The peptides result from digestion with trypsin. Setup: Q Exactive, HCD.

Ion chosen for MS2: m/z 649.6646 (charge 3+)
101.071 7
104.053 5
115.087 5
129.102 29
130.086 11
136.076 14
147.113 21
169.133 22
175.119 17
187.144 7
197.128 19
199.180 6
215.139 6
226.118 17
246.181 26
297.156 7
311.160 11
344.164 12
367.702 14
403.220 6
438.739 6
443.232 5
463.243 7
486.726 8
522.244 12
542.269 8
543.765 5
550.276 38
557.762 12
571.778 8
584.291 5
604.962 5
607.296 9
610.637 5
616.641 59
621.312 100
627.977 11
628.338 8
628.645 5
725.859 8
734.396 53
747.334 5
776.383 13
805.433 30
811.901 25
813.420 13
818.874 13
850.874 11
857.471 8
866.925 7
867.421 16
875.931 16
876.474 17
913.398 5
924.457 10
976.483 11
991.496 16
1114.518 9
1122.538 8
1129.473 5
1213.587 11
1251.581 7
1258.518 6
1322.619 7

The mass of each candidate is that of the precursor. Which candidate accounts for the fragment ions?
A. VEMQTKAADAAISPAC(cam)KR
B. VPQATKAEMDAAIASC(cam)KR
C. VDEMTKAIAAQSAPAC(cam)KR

(B)
b and y ions matched: 3 for A, 24 for B and 3 for C.

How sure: very strong, 99%
Assigned peaks: 175.119 y1, 463.243 y3, 550.276 y4, 621.312 y5, 311.160 y5(2+), 734.396 y6, 367.702 y6(2+), 805.433 y7, 403.220 y7(2+), 876.474 y8, 438.739 y8(2+), 991.496 y9, 1122.538 y10, 1251.581 y11, 1322.619 y12, 725.859 y13(2+), 776.383 y14(2+), 811.901 y15(2+), 875.931 y16(2+), 584.291 y16(3+), 924.457 y17(2+), 616.641 y17(3+), 197.128 b2, 571.778 b11(2+), 1213.587 b12, 607.296 b12(2+), 866.925 y16-H2O(2+), 867.421 y16-NH3(2+), 169.133 a2, 226.118 PQ internal, 297.156 PQA internal, 101.071 Imm-Q, 104.053 Imm-M